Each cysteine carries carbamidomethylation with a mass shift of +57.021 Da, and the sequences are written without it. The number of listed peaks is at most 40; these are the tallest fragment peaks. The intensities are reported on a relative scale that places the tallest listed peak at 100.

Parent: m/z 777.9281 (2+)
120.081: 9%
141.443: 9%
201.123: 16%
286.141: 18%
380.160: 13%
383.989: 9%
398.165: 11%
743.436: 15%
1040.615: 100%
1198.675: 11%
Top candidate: VEGAGTPTVTITGVPR [fairly high, 90%]
Elemental formula: C67H115N19O23; Monoisotopic mass: 1553.8413 Da; Intensity explained: 76%; Bond coverage: 4 of 15; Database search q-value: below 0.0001; Taxon: Caulobacter vibrioides; Measured neutral mass: 1553.842 Da
Labelled peaks:
120.081: 9% = ?
141.443: 9% = ?
201.123: 16% = a2+
286.141: 18% = b3+
380.160: 13% = ?
383.989: 9% = ?
398.165: 11% = ?
743.436: 15% = y7+
1040.615: 100% = y10+
1198.675: 11% = y12+

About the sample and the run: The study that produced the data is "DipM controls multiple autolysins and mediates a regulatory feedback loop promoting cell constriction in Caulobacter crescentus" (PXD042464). Taxonomy: Caulobacter vibrioides. The proteins underwent trypsin digestion. Fragmentation by HCD; spectra measured on Q Exactive Plus.